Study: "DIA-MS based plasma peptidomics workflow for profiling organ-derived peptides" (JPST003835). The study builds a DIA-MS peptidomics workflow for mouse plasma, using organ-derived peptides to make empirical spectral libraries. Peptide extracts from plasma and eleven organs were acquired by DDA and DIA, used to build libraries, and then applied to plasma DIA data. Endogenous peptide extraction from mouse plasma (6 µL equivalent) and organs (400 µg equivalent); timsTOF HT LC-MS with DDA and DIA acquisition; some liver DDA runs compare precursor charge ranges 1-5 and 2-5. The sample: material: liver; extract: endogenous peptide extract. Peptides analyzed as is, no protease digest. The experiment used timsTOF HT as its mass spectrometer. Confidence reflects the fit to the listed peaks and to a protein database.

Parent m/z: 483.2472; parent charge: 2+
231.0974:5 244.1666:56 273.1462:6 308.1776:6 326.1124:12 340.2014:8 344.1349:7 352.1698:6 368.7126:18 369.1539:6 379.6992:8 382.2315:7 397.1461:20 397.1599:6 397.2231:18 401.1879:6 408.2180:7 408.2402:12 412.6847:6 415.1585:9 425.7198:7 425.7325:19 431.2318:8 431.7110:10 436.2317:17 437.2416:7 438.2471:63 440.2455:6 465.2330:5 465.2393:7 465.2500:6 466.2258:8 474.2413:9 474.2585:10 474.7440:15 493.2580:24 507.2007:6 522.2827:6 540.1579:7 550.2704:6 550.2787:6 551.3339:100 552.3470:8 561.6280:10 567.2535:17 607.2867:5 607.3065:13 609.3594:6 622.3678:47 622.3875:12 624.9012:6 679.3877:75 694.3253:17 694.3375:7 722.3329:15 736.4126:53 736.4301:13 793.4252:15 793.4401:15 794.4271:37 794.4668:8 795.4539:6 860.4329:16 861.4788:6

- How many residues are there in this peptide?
  11 residues.

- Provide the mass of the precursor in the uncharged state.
  964.480 Da, from (m/z − 1.00728) × 2.

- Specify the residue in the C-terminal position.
  Lysine (K)

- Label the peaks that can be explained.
  244.1666 is y2 | 438.2471 is y4 | 551.3339 is y5 | 622.3678 is y6 | 679.3877 is y7 | 340.2014 is y7++ | 736.4126 is y8 | 368.7126 is y8++ | 793.4252 is y9 | 397.2231 is y9++ | 425.7325 is y10++ | 415.1585 is b6 | 722.3329 is b9 | 326.1124 is b5-H2O | 397.1461 is b6-H2O | 567.2535 is b8-H2O | 401.1879 is b10-H2O++ | 694.3253 is a9 | 474.2413 is p-H2O++

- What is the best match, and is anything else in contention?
  1) DGGGGALGHPK (very strong)

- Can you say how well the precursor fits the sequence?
  Expected m/z 483.2436; deviation +7.5 ppm.

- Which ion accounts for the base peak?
  The signal at m/z 551.3339 corresponds to y5, namely the last 5 residues (LGHPK), charge 1+.